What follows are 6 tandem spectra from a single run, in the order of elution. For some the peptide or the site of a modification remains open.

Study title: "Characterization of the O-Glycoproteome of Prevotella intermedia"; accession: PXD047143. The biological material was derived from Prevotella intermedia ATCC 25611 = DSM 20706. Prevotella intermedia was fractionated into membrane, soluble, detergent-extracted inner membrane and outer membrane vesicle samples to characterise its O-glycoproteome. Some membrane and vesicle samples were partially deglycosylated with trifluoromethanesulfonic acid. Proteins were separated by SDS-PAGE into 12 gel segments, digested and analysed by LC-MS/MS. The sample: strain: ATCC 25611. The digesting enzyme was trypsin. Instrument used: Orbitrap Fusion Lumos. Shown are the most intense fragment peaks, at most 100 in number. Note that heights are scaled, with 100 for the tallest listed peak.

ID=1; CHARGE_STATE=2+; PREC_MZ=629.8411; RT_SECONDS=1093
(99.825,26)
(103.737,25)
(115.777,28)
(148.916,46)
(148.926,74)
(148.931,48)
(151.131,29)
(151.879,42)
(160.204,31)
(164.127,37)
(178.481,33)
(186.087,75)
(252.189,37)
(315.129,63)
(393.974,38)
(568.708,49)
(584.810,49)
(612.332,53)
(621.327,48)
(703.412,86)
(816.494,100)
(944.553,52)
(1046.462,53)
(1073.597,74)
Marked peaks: 703.412 y6; 816.494 y7; 944.553 y8; 1073.597 y9; 186.087 b2; 315.129 b3; 621.327 prec-NH3²⁺
ID: ANEQLNQVSKK [highly likely, 90%]
Modified residues: none
Precursor error: -0.1 ppm

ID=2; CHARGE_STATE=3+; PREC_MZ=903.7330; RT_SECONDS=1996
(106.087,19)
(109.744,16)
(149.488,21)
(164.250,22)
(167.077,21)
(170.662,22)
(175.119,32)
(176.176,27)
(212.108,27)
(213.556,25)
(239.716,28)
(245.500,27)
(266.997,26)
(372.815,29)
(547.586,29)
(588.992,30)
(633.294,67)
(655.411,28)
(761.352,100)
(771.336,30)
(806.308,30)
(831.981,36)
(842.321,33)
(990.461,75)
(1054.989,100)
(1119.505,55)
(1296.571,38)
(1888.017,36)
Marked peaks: 175.119 y1; 633.294 y7; 761.352 y8; 990.461 y20²⁺; 1054.989 y21²⁺; 1119.505 y22²⁺
ID: ENNNEEGGFRPEGFGSNLQGGGSAER [about even, 60%]

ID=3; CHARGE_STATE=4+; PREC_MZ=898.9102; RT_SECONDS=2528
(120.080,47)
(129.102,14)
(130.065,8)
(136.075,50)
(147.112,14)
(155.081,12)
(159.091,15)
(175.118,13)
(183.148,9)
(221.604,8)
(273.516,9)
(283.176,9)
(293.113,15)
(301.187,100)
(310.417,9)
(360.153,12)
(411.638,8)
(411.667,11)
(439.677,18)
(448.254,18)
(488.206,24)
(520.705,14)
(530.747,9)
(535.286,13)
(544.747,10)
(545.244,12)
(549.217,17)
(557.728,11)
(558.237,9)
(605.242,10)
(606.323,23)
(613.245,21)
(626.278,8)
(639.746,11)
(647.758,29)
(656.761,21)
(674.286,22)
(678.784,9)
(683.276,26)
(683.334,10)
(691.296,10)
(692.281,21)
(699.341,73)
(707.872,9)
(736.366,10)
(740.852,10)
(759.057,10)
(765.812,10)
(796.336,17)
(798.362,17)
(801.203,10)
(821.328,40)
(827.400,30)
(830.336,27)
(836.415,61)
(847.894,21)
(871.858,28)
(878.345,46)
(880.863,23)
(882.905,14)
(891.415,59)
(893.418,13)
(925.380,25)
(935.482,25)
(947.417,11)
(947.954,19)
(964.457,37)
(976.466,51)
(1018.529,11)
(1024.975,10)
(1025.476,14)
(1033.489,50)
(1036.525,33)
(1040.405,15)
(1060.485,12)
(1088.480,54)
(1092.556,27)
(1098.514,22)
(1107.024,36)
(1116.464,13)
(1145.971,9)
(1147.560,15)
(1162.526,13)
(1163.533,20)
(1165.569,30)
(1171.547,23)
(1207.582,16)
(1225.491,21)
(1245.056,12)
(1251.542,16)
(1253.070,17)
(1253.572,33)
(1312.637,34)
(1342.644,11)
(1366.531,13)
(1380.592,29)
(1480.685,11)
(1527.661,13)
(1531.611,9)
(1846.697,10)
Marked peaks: 175.118 y1; 699.341 y6; 827.400 y7; 964.457 y8; 1092.556 y9; 1207.582 y10; 1480.685 y12; 740.852 y12²⁺; 798.362 y13²⁺; 847.894 y14²⁺; 891.415 y15²⁺; 947.954 y16²⁺; 976.466 y17²⁺; 1033.489 y18²⁺; 1107.024 y19²⁺; 1171.547 y20²⁺; 1253.070 y21²⁺; 488.206 b4; 674.286 b5; 821.328 b6; 878.345 b7; 439.677 b7²⁺; 1088.480 b9; 544.747 b9²⁺; 1251.542 b10; 626.278 b10²⁺; 1380.592 b11; 1527.661 b12; 882.905 y15-NH3²⁺; 1024.975 y18-NH3²⁺; 1098.514 y19-NH3²⁺; 1162.526 y20-H2O²⁺; 1060.485 a9; 155.081 int(GP); 293.113 int(YE); 120.080 immonium F; 136.075 immonium Y; 159.091 immonium W; 545.244 b9²⁺+i; 1025.476 y18-NH3²⁺+i; 1253.572 y21²⁺+i
ID: RDSEWM(+15.99)GPLYEFNGLSVDC(+57.02)IDKHQPNSPER [almost certain, 99%]
Modified residues: oxidation on M6 and carbamidomethylation on C19
Precursor error: -0.8 ppm
Protein: Protein translocase subunit SecA (secA, A0A0T7APW0)

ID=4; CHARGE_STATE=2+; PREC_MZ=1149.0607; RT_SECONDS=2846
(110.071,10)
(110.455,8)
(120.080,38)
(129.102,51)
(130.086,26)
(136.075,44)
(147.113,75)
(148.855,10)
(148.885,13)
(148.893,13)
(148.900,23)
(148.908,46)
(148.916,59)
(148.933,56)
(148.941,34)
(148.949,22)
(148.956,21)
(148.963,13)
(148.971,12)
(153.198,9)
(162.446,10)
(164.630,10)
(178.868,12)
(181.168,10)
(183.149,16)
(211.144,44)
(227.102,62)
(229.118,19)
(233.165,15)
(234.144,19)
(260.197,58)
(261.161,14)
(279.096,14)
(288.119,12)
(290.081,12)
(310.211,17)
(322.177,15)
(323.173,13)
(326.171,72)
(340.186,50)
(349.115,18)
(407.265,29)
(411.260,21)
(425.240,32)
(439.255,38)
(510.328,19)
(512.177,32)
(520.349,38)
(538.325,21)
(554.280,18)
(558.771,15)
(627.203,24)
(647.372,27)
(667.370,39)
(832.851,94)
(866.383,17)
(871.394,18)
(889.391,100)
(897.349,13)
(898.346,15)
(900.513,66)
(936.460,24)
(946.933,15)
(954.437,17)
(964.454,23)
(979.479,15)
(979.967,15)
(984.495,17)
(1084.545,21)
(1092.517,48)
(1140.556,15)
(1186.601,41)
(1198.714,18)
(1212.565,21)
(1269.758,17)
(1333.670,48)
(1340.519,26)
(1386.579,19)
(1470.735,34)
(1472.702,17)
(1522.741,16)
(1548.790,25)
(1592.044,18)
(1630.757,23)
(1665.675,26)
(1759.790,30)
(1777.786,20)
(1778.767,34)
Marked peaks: 147.113 y1; 260.197 y2; 407.265 y3; 520.349 y4; 984.495 y8; 1186.601 y10; 1333.670 y11; 1470.735 y12; 1630.757 y13; 1759.790 y14; 979.479 y16²⁺; 1092.517 y18²⁺; 211.144 b2; 340.186 b3; 439.255 b4; 538.325 b5; 667.370 b6; 964.454 b8; 1212.565 b10; 1777.786 b15; 889.391 b15²⁺; 129.102 y1-H2O; 130.086 y1-NH3; 871.394 y14-H2O²⁺; 322.177 b3-H2O; 183.149 a2; 411.260 a4; 510.328 a5; 936.460 a8; 1140.556 prec-NH3²⁺; 227.102 int(PE); 229.118 int(EV); 233.165 int(LF-CO); 261.161 int(LF); 279.096 int(YD); 288.119 int(TGE); 290.081 int(EC(+57.02)); 326.171 int(PEV); 425.240 int(PEVV); 554.280 int(PEVVE); 110.071 immonium H; 120.080 immonium F; 136.075 immonium Y
ID: IPEVVEC(+57.02)HFTTGEYDLFIK [almost certain, 99%]
Modified residues: carbamidomethylation on C7
Precursor error: -0.8 ppm

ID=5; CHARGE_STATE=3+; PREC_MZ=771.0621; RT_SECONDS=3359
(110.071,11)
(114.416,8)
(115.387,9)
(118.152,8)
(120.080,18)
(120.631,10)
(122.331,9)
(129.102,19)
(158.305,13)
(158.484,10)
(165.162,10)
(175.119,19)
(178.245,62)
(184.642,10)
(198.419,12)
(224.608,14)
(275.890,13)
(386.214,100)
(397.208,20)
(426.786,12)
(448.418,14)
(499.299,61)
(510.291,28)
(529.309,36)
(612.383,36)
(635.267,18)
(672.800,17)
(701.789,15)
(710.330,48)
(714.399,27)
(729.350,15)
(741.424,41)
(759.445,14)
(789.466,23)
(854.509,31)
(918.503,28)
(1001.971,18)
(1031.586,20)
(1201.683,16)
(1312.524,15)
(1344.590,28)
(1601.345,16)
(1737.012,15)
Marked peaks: 175.119 y1; 386.214 y4; 499.299 y5; 612.383 y6; 741.424 y7; 854.509 y8; 710.330 b6; 1344.590 b12; 672.800 b12²⁺; 635.267 int(PSTFSD); 110.071 immonium H; 120.080 immonium F
ID: AMEHLQPSTFSDLLELLPGGR [highly likely, 90%]
Modified residues: none
Precursor error: -1.4 ppm

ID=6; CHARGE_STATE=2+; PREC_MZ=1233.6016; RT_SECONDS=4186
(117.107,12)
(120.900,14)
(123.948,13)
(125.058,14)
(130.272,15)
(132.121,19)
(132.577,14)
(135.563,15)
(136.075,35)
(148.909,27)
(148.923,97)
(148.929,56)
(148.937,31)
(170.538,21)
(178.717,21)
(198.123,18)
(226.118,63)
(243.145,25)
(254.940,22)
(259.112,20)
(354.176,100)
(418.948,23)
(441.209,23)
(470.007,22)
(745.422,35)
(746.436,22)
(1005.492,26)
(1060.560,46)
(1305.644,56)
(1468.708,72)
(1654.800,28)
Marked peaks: 745.422 y6; 1060.560 y9; 1305.644 y11; 1468.708 y12; 1654.800 y14; 441.209 b4-H2O; 354.176 int(PQQ); 136.075 immonium Y
ID: (-17.03)-QIAYPQQSVYNMLSDLTNIER [highly likely, 90%]
Modified residues: cyclisation to pyroglutamate on the N-terminus
Precursor error: -0.4 ppm